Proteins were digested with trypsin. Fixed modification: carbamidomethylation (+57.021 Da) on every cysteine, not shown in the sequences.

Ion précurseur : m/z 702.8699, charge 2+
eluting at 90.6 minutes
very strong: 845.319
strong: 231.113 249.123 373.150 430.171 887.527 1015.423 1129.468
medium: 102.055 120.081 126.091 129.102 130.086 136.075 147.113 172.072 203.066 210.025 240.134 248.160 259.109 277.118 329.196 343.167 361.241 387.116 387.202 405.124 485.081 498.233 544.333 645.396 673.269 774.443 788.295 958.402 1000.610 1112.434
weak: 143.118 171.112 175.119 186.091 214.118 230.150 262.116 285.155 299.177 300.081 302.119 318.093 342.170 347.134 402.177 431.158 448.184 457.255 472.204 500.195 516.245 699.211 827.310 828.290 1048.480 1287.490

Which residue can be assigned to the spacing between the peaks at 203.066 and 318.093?
The spacing comes out at 115.027. That corresponds to aspartate (D), residue mass 115.027.

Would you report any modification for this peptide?
No.

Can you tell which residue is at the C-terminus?
The residue is lysine (K).

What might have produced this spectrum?
DSDSILETLQRK (prob. 0.99)

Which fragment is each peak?
immonium E = 102.055 | y1-H2O = 129.102 | y1-NH3 = 130.086 | y1 = 147.113 | b2 = 203.066 | b3-H2O = 300.081 | b3 = 318.093 | b4-H2O = 387.116 | b4 = 405.124 | b5-H2O = 500.195 | y9^2 = 544.333 | y5 = 645.396 | y6 = 774.443 | y7 = 887.527 | y8 = 1000.610